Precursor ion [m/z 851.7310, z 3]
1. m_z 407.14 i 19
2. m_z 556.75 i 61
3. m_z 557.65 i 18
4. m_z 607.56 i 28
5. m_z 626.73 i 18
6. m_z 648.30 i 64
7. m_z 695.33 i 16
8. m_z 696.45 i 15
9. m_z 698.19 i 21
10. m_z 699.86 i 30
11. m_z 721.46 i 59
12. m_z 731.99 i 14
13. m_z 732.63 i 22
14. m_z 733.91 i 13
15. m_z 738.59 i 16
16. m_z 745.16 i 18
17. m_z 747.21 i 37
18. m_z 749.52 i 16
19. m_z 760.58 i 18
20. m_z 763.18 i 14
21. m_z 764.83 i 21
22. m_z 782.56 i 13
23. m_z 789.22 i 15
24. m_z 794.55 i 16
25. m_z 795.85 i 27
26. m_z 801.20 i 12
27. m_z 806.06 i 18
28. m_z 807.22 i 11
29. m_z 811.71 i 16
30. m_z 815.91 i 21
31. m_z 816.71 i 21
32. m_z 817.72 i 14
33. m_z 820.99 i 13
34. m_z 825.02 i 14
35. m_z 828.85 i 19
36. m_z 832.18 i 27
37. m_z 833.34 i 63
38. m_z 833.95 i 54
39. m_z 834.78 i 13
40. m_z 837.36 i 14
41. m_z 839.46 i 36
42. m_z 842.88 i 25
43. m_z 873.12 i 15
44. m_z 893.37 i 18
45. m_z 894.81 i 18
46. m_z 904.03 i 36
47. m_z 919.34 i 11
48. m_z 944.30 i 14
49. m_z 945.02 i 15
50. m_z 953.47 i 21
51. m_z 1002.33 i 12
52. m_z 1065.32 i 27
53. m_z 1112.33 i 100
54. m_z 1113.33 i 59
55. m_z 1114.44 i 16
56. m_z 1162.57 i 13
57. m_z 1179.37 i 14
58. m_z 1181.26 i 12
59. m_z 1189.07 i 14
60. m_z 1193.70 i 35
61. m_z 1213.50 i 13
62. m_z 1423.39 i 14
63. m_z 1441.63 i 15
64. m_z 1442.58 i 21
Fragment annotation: 1112.33 [y9], 648.30 [b5], 556.75 [y9(2+)], 721.46 [b12(2+)], 1113.33 [y9 13C], 747.21 [b6], 904.03 [y15(2+)], 607.56 [y10(2+)], 1065.32 [b9], 953.47 [y16(2+)], 407.14 [b3], 745.16 [y12(2+)], 1441.63 [b12], 1213.50 [y10]
ID: [Carbamidomethyl]-DAYQLVNGFQFTPDFFC[Carbamidomethyl]ASLR
Certainty: 40%
Could also be: none

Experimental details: The biological source of the sample is Pieris rapae rapae. Sample conditions: health: wild-caught adult male. Proteins were proteolysed with trypsin. Measured on Orbitrap Fusion Lumos (CID). Fragment m/z values are accurate only to about 0.5.